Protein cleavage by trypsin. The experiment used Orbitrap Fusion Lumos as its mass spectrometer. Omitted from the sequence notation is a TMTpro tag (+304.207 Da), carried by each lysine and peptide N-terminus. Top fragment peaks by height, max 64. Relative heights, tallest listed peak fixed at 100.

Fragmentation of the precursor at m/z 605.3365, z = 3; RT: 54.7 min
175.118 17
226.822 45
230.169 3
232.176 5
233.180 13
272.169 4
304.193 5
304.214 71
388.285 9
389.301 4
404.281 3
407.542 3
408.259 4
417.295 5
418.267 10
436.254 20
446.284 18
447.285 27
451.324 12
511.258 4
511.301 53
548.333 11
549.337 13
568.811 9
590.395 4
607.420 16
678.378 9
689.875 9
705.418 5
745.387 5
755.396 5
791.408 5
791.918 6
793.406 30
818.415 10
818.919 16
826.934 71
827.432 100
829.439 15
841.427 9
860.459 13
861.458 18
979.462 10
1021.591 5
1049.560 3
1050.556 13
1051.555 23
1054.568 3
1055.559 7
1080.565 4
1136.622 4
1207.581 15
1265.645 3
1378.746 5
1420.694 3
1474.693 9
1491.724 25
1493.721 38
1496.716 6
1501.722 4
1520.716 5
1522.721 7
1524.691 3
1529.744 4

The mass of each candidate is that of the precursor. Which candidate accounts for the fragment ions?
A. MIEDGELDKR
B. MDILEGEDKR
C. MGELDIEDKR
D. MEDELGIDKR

A, peptide MIEDGELDKR. Matched b and y ion counts: 16 for A, 7 for B, 7 for C and 9 for D.

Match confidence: near certain
Identified fragments: y2++ = 304.214, y6++ = 511.301, b4+ = 793.406, b1+ = 436.254, y1+ = 175.118, y2+ = 607.420, b8+ = 1207.581, b2+ = 549.337, y4++ = 418.267, b6+ = 979.462, b3+ = 678.378, y7++ = 568.811, y9++ = 689.875, y3-NH3+ = 705.418, y9+ = 1378.746, y6+ = 1021.591, y2-NH3+ = 590.395, y7+ = 1136.622, a1+ = 408.259